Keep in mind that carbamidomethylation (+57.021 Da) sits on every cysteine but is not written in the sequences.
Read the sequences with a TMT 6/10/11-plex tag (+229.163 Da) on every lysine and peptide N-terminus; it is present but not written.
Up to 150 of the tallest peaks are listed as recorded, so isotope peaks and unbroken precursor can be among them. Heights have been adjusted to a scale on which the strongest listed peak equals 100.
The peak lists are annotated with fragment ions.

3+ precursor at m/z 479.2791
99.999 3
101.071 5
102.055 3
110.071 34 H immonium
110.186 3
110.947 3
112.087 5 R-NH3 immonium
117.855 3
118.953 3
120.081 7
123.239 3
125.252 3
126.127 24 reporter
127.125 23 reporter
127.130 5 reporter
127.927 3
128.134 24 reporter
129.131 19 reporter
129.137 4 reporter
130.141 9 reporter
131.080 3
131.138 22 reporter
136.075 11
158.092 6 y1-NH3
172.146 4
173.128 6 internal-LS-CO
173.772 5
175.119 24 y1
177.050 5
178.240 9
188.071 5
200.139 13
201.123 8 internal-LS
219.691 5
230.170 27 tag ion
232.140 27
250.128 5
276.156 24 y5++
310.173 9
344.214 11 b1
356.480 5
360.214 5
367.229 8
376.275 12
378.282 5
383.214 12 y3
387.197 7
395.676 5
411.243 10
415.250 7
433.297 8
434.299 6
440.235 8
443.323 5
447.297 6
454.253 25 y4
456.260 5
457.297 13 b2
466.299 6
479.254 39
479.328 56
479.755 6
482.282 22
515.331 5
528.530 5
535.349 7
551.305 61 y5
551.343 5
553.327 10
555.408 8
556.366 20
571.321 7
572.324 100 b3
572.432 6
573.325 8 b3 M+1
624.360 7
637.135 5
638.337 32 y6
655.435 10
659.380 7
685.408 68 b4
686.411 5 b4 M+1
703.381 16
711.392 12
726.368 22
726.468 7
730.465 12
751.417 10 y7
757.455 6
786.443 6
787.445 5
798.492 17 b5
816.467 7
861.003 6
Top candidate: NLDLLSPAAHR, probability 99%
Modifications: only the fixed ones | Molecular formula: C60[13C]4H107N18[15N]O18 | Precursor mass error: +0.6 ppm | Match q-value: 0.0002 | Protein's organism: Felis catus | Precursor neutral mass: 1434.815 Da

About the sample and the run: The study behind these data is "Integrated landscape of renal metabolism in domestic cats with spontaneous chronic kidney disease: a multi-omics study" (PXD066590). The material is from Felis catus. Recorded for this sample: material: kidney medulla. The peptides result from digestion with trypsin. These spectra were measured on Orbitrap Fusion Lumos.